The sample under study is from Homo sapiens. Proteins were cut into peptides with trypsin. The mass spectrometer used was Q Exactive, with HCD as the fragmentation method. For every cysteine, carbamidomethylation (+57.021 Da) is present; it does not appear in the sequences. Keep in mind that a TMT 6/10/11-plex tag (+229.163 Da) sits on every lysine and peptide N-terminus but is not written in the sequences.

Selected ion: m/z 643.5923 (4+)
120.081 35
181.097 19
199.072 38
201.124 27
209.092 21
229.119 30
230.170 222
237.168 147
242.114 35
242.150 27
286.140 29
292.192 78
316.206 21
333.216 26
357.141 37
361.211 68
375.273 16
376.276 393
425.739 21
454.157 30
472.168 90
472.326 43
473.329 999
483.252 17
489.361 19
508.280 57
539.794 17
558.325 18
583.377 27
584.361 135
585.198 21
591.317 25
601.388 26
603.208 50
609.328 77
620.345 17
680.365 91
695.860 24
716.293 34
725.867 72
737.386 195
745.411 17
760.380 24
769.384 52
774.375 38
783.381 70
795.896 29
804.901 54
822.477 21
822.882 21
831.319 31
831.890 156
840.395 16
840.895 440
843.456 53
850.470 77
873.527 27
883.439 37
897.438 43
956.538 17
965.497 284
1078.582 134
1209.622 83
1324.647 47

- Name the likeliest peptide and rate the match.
  MFTAGIDLMDM[Oxidation]ASDILQPK
Assignment confidence: 0.90

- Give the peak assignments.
  y1 376.276
y2 473.329
y2^2 237.168
y3 601.388
b1 361.211
b2 508.280
b3 609.328
b4 680.365
b5 737.386
b6 850.470
b7 965.497
b8 1078.582
b9 1209.622
b10 1324.647
y3-H2O 583.377
y3-NH3 584.361
b3-H2O 591.317
a1 333.216
a6 822.477
ID-CO internal 201.124
ID internal 229.119
LQ internal 242.150
GID internal 286.140
Imm-F 120.081
tag ion 230.170

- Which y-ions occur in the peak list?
  y1, y2 and y3.

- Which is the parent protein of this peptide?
  Delta(3,5)-Delta(2,4)-dienoyl-CoA isomerase, mitochondrial (ECH1, Q13011), residues 113 to 131.

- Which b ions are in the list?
  b1, b2, b3, b4, b5, b6, b7, b8, b9 and b10.

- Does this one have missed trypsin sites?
  It has none.